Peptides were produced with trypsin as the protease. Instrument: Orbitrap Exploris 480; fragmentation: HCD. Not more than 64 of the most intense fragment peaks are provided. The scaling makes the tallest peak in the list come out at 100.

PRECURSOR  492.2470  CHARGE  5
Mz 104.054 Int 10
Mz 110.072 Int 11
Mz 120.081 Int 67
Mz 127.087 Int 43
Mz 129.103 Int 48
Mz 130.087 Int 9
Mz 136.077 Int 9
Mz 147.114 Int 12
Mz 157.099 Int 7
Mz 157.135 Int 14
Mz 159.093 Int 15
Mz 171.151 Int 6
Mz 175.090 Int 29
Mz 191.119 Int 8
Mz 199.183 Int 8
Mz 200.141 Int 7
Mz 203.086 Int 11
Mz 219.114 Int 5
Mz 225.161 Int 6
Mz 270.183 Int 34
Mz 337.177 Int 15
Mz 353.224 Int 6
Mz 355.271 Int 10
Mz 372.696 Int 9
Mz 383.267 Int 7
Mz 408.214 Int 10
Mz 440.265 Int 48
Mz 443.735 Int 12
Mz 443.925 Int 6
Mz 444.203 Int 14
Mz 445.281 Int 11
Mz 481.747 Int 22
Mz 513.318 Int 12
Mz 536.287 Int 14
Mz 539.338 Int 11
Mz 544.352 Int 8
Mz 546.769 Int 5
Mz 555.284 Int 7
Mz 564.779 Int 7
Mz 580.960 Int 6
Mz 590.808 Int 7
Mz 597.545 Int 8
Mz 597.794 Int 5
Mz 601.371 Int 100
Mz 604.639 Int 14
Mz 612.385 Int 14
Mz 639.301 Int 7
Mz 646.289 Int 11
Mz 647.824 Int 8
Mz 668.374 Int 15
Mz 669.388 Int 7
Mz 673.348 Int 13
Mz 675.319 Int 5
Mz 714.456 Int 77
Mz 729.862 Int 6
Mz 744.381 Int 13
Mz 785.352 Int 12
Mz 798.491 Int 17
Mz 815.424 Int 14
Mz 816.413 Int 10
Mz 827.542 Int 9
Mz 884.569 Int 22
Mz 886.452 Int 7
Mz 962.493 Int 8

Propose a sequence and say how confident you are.
1. AMAKEDPEKYNAFFAAHGQGFK	0.90

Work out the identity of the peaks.
120.081 imm F, 129.103 y1-H2O, 175.090 a2, 481.747 y9^2, 337.177 y6^2, 604.639 y16^3, 815.424 y8, 536.287 y5, 744.381 y7, 673.348 y6, 147.114 y1, 203.086 b2, 110.072 imm H, 646.289 b6, 408.214 y8^2, 104.054 imm M, 372.696 y7^2, 136.077 imm Y, 130.087 y1-NH3, 962.493 y9, 647.824 y12^2, 555.284 y10^2, 639.301 b11^2, 590.808 y11^2, 546.769 y10-NH3^2
Likely co-fragmented peptide: VGIIGVAQVK, charge 2, m/z 492.32; its peaks: 157.099 b2, 270.183 b3, 383.267 b4, 445.281 y4, 544.352 y5, 601.371 y6, 714.456 y7, 827.542 y8, 884.569 y9